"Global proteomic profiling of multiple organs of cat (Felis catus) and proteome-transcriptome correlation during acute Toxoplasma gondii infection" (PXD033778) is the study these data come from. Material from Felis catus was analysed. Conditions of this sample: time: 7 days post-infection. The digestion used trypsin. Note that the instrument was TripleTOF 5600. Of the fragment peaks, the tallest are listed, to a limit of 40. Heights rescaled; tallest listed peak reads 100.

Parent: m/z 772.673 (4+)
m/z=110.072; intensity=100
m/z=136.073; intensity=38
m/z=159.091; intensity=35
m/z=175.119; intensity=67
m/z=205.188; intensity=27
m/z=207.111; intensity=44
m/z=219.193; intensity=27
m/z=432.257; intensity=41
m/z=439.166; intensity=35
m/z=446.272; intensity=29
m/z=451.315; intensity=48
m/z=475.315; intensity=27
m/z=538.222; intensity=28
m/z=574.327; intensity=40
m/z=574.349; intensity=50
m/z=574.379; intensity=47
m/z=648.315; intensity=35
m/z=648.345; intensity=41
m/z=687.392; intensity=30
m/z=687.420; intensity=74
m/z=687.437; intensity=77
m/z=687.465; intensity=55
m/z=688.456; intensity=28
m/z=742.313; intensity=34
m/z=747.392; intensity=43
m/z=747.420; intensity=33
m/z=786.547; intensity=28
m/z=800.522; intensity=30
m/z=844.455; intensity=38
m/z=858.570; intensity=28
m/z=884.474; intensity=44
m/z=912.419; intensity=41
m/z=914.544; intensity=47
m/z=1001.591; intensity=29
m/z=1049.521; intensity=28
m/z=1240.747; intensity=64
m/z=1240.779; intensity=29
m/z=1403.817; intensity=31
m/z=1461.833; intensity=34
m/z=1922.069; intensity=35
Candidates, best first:
1) [iTRAQ8plex]-K[iTRAQ8plex]LFQDYGTGSFSFSNLIQAVTR (0.90)
PTMs: an iTRAQ 8-plex tag on the N-terminus and an iTRAQ 8-plex tag on K1
Monoisotopic mass: 3086.6650 Da
Backbone bonds with an ion: 8 of 21
Source protein: Aminopeptidase N (ANPEP, P79171)
Observed mass: 3086.663 Da
Order not fixed by the main ion series: K1-D5, G7-F13, N15-L16, A19-T21
Assignments: 175.119 [y(1)] | 446.272 [y(4)] | 574.327 [y(5)] | 687.420 [y(6)] | 914.544 [y(8)] | 1001.591 [y(9)] | 1240.747 [b(5)] | 1403.817 [b(6)] | 844.455 [b(10)-H2O++] | 136.073 [immonium Y]